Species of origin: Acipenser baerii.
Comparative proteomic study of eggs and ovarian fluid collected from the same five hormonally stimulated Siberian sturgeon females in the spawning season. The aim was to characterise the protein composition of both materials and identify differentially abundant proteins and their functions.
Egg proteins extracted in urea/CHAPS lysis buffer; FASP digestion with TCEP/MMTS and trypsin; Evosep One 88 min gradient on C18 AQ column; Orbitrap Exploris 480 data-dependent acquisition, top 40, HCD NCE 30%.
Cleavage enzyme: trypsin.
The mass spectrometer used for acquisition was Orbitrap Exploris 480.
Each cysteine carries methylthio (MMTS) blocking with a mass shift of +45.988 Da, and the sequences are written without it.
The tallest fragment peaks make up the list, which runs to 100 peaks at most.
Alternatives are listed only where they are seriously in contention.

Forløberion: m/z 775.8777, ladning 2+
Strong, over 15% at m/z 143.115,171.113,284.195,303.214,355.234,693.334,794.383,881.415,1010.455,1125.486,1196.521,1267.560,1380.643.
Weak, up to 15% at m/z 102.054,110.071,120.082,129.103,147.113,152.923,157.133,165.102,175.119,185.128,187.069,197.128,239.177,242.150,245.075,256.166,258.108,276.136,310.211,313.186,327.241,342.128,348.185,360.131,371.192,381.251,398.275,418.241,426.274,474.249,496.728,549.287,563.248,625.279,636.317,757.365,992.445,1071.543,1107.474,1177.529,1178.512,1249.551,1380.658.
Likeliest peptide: GILAADESTGSMDKR, 0.99
Mods: none
Calculated monoisotopic mass: 1549.7406 Da
Cleavages seen: 13 of 14
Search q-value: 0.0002
Measured neutral mass: 1549.741 Da
Residues the ladder does not order: G1-I2
Matched peaks: immonium E = 102.054, LA-CO internal = 157.133, b2 = 171.113, y1 = 175.119, LA internal = 185.128, AD internal = 187.069, DE internal = 245.075, LAA internal = 256.166, AAD internal = 258.108, b3 = 284.195, y2 = 303.214, a4 = 327.241, b4 = 355.234, LAAD internal = 371.192, a5 = 398.275, y3 = 418.241, b5 = 426.274, y9-H2O++ = 496.728, y4 = 549.287, y10++ = 563.248, y12-H2O++ = 625.279, y5 = 636.317, y6 = 693.334, b8 = 757.365, y7 = 794.383, y8 = 881.415, y9-H2O = 992.445, y9 = 1010.455, y10-H2O = 1107.474, y10 = 1125.486, y11-H2O = 1178.512, y11 = 1196.521, y12-H2O = 1249.551, y12 = 1267.560, y13 = 1380.643